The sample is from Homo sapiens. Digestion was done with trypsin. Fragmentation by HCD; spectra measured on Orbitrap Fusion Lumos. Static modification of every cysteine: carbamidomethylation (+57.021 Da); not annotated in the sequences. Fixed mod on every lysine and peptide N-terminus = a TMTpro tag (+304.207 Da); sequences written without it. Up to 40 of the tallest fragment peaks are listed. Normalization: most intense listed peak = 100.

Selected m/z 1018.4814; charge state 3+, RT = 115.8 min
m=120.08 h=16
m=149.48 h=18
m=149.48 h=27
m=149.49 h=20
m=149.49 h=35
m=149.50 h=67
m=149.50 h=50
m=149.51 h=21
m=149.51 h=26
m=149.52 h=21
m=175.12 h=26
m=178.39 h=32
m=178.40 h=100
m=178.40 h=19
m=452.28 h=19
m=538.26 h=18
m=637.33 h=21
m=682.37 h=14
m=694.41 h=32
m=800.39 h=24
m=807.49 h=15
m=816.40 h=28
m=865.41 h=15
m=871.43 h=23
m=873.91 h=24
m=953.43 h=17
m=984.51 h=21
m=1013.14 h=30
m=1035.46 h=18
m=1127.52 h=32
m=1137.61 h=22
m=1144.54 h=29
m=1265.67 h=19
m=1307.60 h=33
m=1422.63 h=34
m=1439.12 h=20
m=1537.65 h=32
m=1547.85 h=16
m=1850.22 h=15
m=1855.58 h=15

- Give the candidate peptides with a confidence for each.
  1) FLELNSEQNHDDYCLAYVFTDR 99%

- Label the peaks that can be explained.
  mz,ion
120.08,imm(F)
175.12,y1
452.28,b1
538.26,y4
637.33,y5
694.41,b3
800.39,y6
807.49,b4
816.40,b11²⁺
865.41,b12-NH3²⁺
871.43,y7
873.91,b12²⁺
984.51,y8
1035.46,b14²⁺
1127.52,b16²⁺
1137.61,b7
1144.54,y9
1265.67,b8
1307.60,y10
1422.63,y11
1537.65,y12